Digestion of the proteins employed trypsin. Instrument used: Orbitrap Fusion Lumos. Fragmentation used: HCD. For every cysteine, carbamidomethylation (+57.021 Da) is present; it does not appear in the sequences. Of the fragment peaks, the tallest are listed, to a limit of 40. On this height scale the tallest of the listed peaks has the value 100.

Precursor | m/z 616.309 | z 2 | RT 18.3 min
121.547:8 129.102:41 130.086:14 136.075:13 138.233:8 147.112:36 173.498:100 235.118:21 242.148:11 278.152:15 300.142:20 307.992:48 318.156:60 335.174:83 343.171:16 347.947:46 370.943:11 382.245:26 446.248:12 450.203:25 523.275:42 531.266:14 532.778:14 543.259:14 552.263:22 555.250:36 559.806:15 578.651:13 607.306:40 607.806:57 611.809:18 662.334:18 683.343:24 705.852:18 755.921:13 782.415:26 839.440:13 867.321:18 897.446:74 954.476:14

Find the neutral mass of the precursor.
1230.603 Da; that is (m/z − 1.00728) times 2.

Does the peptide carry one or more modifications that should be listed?
Yes, it is modified: deamidation on N8.

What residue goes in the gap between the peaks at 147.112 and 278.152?
A residue mass of 131.040, that of methionine (M), matches the observed gap of 131.040.

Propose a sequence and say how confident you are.
ADRPDKVN(deam)GMK (near certain, 99%)

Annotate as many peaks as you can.
129.102 (y1-H2O), 130.086 (y1-NH3), 147.112 (y1), 278.152 (y2), 335.174 (y3), 343.171 (b3), 450.203 (y4), 523.275 (y9(2+)), 543.259 (b10(2+)), 555.250 (b5), 607.306 (precursor-H2O(2+)), 607.806 (precursor-H2O(2+) iso1), 683.343 (b6), 782.415 (b7), 897.446 (b8), 954.476 (b9)

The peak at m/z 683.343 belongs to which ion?
m/z 683.343 is labelled b6, which refers to the first 6 residues (ADRPDK), charge 1+.

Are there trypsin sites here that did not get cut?
1; cleavage was missed after K6.